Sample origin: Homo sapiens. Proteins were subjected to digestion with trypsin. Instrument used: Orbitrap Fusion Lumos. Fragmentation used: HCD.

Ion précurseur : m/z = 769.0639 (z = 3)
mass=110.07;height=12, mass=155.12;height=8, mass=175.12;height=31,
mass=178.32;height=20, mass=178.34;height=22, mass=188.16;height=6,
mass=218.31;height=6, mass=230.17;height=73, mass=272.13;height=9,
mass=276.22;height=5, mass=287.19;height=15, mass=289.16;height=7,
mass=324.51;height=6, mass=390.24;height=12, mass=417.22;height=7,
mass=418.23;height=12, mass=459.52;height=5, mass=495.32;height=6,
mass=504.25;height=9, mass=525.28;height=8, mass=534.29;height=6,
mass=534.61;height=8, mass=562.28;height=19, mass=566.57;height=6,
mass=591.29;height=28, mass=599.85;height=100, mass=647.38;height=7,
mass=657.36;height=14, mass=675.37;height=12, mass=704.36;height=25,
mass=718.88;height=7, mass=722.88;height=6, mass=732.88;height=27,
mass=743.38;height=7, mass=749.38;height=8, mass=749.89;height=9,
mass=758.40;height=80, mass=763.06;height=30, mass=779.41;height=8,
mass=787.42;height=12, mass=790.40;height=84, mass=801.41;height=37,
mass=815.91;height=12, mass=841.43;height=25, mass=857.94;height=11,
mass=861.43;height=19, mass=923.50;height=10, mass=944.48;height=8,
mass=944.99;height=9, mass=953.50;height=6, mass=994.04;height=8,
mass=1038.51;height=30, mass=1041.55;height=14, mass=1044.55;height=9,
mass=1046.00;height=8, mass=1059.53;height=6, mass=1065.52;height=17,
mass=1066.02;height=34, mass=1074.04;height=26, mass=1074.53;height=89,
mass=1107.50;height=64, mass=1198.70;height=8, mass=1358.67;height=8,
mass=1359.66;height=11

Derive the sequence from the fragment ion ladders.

The neutral mass of the precursor (m/z 769.0639, 3+) is 2304.170 Da.

In the y series, reading runs from the C-terminus and begins at water plus a proton (19.018):
y1 175.12: +156.10 = R
y2 289.16: +114.04 = N
y3 417.22: +128.06 = Q
y4 504.25: +87.03 = S
y5 591.29: +87.04 = S
y6 704.36: +113.07 = L/I
y7 841.43: +137.07 = H
y8 1198.70: +357.27 = K(+229.16)
From the last y ion to the whole peptide (MH+): 1106.48 = a gap, not read here

We read the b series from the N-terminus, starting from a proton (1.007):
b1 287.19: +286.18 = G with the terminal +229.16
b2 418.23: +131.04 = M
b4 562.28: +144.05 = maybe G + S; order not shown
b5 675.37: +113.09 = L/I
b6 790.40: +115.03 = D
b7 861.43: +71.03 = A
b9 1107.50: +246.07 = maybe D + M; order not shown

Together the steps give (tmt)-GM{144.05}LDA{246.07}K(tmt)HLSSQNR, with each open stretch written as its mass. Each L may be isoleucine.

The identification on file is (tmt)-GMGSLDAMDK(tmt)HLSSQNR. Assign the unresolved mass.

144.05 = GS (calculated 144.053)
246.07 = MD (calculated 246.067)
Its calculated mass is 2304.172 Da, and the precursor gives 2304.170.

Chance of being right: 99%
Annotated peaks: 110.07: Imm-H, 175.12: y(1), 230.17: cleaved tag, 272.13: y(2)-17, 287.19: b(1), 289.16: y(2), 390.24: a(2), 417.22: y(3), 418.23: b(2), 504.25: y(4), 534.29: a(4), 562.28: b(4), 591.29: y(5), 599.85: y(8)^2, 657.36: y(9)^2, 675.37: b(5), 704.36: y(6), 722.88: y(10)^2, 732.88: b(10)^2, 749.38: y(11)-18^2, 749.89: y(11)-17^2, 758.40: y(11)^2, 763.06: p-18^3, 790.40: b(6), 801.41: b(11)^2, 815.91: y(12)^2, 841.43: y(7), 857.94: b(12)^2, 861.43: b(7), 944.48: y(15)^2, 944.99: b(14)^2, 1066.02: b(16)^2, 1107.50: b(9), 1198.70: y(8)